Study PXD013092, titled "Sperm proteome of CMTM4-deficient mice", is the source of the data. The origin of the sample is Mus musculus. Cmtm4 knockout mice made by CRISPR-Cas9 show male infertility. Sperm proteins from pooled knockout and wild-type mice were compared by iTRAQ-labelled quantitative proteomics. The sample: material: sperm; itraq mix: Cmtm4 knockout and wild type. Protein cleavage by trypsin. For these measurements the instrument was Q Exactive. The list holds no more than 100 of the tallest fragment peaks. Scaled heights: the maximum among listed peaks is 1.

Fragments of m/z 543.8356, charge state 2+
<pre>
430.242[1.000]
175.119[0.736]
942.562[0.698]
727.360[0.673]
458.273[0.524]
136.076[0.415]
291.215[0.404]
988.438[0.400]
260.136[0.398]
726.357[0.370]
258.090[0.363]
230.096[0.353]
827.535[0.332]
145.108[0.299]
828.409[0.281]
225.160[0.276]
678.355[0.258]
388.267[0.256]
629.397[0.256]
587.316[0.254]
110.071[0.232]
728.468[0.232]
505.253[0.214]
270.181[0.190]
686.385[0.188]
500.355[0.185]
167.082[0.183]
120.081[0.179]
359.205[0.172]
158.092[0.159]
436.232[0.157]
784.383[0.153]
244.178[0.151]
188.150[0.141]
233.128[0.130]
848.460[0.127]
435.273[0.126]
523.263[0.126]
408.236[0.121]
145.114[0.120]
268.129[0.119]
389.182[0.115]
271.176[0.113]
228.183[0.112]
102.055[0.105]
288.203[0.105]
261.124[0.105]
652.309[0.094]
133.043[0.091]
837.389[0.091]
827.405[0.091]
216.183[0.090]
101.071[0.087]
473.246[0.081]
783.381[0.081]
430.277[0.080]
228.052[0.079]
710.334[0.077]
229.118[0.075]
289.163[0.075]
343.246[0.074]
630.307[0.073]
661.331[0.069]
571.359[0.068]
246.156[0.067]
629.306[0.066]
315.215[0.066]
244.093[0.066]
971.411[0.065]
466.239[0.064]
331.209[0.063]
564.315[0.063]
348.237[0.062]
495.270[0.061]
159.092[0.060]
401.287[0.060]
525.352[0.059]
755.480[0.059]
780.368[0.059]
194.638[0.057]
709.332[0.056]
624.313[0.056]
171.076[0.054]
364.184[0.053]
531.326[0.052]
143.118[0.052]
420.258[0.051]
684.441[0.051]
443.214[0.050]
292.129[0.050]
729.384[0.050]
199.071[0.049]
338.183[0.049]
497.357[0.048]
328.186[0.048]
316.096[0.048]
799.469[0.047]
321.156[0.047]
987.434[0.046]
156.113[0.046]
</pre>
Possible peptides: {"(itraq4)-DVVEVLLR": 0.99}
Modified residues: an iTRAQ 4-plex tag on the N-terminus | Share of listed intensity explained: 27% | Observed mass: 1085.657 Da | Residues the ladder does not order: none
Matched peaks:
  175.119 y1
  458.273 b3
  260.136 b1
  827.535 y7
  145.108 whole tag
  629.397 y5
  587.316 b4
  728.468 y6
  686.385 b5
  500.355 y4
  359.205 b2
  158.092 y1-17
  271.176 y2-17
  102.055 immonium E
  288.203 y2
  430.277 a3
  331.209 a2
  401.287 y3
  328.186 internal VVE
  799.469 b6